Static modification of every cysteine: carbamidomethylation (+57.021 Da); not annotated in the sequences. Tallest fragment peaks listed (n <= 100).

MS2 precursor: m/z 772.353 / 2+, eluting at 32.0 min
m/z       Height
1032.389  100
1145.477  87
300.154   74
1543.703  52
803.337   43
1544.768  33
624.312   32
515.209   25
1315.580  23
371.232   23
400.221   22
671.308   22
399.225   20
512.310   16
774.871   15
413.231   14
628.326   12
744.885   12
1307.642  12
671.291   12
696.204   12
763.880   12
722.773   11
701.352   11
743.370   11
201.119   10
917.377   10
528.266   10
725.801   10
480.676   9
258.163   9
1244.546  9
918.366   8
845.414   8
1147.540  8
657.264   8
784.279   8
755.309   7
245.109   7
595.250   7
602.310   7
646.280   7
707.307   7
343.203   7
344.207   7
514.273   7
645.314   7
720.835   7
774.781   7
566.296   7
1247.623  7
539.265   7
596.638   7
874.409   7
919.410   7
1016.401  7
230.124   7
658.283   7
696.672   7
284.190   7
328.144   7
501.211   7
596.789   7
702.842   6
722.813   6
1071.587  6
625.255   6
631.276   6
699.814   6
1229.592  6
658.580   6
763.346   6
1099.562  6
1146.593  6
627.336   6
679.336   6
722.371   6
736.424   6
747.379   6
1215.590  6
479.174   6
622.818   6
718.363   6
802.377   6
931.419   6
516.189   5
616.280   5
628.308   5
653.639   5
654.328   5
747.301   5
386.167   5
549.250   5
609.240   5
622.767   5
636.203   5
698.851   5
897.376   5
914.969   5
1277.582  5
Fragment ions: y3 386.167 | y4 515.209 | y6 671.308 | y8 917.377 | y9 1032.389 | y10 1145.477 | y11 1244.546 | y11(2+) 622.767 | y12 1315.580 | y12(2+) 658.283 | y13(2+) 722.813 | b3 300.154 | b4 399.225 | b5 512.310 | b6 627.336 | b12-H2O 1277.582 | prec-H2O(2+) 763.346 | prec 1543.703
First choice: VEAVLDDMGVEHTE - almost certain, 99%
Modified residues: none; Molecular formula: C64H102N16O26S; Cleavages seen: 9 of 13; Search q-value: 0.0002; Source protein: Histidinol-phosphate aminotransferase 2 (hisC2, Q9A5B6); Residues: 304-317

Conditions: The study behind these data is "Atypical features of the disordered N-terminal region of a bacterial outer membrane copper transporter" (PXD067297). Source organism: Caulobacter vibrioides NA1000. The sample: strain: NA1000; medium: PYE. Proteins were proteolysed with trypsin. Mass spectrometer: timsTOF Pro.